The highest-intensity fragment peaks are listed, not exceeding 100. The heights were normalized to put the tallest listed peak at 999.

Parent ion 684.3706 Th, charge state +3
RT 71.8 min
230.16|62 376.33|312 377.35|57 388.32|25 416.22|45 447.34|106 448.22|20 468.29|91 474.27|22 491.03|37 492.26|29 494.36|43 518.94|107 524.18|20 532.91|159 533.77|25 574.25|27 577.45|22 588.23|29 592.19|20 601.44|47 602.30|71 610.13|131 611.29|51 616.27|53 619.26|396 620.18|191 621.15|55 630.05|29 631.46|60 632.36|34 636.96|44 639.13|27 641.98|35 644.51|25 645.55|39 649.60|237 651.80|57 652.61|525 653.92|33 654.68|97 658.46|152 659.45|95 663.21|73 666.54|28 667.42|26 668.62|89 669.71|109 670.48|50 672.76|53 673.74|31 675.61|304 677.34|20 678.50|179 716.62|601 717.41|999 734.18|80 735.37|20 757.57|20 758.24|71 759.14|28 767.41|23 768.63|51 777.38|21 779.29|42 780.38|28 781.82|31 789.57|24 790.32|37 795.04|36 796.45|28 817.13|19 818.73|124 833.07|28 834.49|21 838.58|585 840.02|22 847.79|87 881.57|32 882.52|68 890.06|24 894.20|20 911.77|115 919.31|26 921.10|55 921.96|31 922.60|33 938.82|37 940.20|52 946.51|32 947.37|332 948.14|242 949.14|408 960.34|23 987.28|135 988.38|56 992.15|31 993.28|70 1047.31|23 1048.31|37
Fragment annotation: {"376.33": "y1 +K[+229.1629]", "619.26": "y3 +QD", "734.18": "y4 +D", "987.28": "y7 +PGV", "818.73": "y12^2", "416.22": "b1 +[+229.1629]-W", "616.27": "b3 +TV", "779.29": "b4 +Y", "468.29": "b5^2 +R", "532.91": "b6^2 +E", "610.13": "b8^2 +PG", "716.62": "b10^2 +VD", "838.58": "b12^2 +QD", "678.50": "p-H2O^3", "377.35": "y1 iso1", "620.18": "y3 iso1", "735.37": "y4 iso1", "988.38": "y7 iso1"}
Best candidate: [+229.1629]-WTVYREPGVDQDK[+229.1629]
Probability correct: 0.99
PTMs: a TMT 6/10/11-plex tag on the N-terminus and a TMT 6/10/11-plex tag on K13
Elemental formula: C87[13C]8H145N21[15N]2O27
Error: +0.5 ppm
Matched intensity: 34%
Bonds covered: 9 of 12
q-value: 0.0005
From protein: Discoidin, CUB and LCCL domain-containing protein 2 (Dcbld2, Q91ZV3)
Protein positions: 389-401
Species: Mus musculus
Observed mass: 2050.090 Da

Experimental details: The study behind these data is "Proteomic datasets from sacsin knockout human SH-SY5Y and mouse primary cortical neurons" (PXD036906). Organism: Mus musculus. Proteolysis: trypsin. Fragmentation was carried out by CID. Fragment m/z values are accurate only to about 0.5.